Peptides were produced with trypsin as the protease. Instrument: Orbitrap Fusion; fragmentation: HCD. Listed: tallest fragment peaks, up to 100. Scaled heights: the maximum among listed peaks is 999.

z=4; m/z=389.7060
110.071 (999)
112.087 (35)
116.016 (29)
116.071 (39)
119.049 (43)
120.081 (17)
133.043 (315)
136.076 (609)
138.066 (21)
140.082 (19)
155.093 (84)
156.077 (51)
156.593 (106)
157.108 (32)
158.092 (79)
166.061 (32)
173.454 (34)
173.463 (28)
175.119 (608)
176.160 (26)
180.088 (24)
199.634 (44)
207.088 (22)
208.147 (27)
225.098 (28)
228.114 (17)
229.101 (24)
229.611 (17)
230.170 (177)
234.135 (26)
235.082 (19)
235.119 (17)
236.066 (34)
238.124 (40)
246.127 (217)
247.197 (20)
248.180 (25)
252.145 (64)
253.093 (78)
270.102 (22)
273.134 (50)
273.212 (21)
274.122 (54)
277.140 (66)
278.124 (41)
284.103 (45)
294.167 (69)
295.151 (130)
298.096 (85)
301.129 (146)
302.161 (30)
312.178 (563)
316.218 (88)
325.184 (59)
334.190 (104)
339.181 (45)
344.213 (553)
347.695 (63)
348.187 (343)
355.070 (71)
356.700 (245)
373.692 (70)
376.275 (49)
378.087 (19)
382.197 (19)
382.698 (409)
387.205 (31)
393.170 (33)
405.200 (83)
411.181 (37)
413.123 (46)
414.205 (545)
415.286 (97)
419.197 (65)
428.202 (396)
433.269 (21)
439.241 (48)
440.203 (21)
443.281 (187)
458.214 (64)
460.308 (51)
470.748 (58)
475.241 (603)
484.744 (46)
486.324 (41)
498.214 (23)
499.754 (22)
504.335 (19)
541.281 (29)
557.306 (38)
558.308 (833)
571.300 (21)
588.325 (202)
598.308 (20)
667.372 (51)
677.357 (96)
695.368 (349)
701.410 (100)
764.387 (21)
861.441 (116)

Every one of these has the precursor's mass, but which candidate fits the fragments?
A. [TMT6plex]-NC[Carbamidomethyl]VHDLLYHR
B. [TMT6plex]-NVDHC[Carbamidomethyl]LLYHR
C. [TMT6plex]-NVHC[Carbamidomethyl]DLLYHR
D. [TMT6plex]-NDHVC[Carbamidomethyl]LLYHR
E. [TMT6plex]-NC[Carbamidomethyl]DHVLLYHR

B fits best. Looking at matched b and y ions, we get 11 for A, 17 for B, 12 for C, 14 for D and 11 for E.

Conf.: secure, 99%
Annotated peaks: 110.071: immonium H, 112.087: immonium R-NH3, 133.043: immonium C(cam), 136.076: immonium Y, 156.593: y2^2, 157.108: y1-H2O, 158.092: y1-NH3, 175.119: y1, 225.098: int. DH-CO, 229.611: y3-NH3^2, 230.170: cleaved tag, 238.124: y3^2, 246.127: int. C[Carbamidomethyl]L-CO, 253.093: int. DH, 270.102: int. HC[Carbamidomethyl]-CO, 273.134: int. YH-CO, 274.122: int. C[Carbamidomethyl]L, 294.167: y2-H2O, 295.151: y2-NH3, 298.096: int. HC[Carbamidomethyl], 301.129: int. YH, 312.178: y2, 316.218: a1, 339.181: b4-H2O^2, 344.213: b1, 348.187: b4^2, 387.205: int. C[Carbamidomethyl]LL, 411.181: int. HC[Carbamidomethyl]L, 413.123: int. DHC[Carbamidomethyl], 415.286: a2, 419.197: b5-H2O^2, 428.202: b5^2, 443.281: b2, 458.214: y3-NH3, 475.241: y3, 484.744: b6^2, 499.754: y7^2, 541.281: b7^2, 558.308: b3, 571.300: y4-NH3, 588.325: y4, 667.372: a4, 677.357: b4-H2O, 695.368: b4, 701.410: y5, 861.441: y6